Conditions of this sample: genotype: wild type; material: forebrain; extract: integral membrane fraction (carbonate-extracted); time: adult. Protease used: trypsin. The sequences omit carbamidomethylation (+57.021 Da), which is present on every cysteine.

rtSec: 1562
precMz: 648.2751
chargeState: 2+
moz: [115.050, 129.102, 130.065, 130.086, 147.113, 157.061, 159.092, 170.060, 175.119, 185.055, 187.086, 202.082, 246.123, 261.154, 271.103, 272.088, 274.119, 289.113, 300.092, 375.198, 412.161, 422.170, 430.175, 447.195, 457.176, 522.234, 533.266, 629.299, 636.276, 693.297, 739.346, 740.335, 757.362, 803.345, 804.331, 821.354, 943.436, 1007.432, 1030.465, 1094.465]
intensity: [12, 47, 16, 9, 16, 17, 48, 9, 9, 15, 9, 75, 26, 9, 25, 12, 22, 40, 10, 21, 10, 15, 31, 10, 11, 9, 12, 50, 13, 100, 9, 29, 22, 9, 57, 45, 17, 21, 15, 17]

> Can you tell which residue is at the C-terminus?
Lysine, K.

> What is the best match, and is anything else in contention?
{"SNSWQGNM(ox)GGNK": "99%"}

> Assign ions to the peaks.
y7+ (693.297), b2+ (202.082), y8-NH3+ (804.331), y7-CH4SO+ (629.299), immonium W (159.092), y1-H2O+ (129.102), y8+ (821.354), b3+ (289.113), int. SW-CO (246.123), b3-H2O+ (271.103), y8-CH4SO+ (757.362), int. SW (274.119), y9+ (1007.432), y4+ (375.198), y9-CH4SO+ (943.436), y10+ (1094.465), y1+ (147.113), b2-NH3+ (185.055), y10-CH4SO+ (1030.465), y6+ (636.276), b3-NH3+ (272.088), int. GG (115.050), y1-NH3+ (130.086), y5+ (522.234), y2+ (261.154)

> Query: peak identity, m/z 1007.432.
The m/z 1007.432 peak is y9+, meaning the last 9 residues (WQGNMGGNK), charge 1+.

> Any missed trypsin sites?
Missed cleavages: none.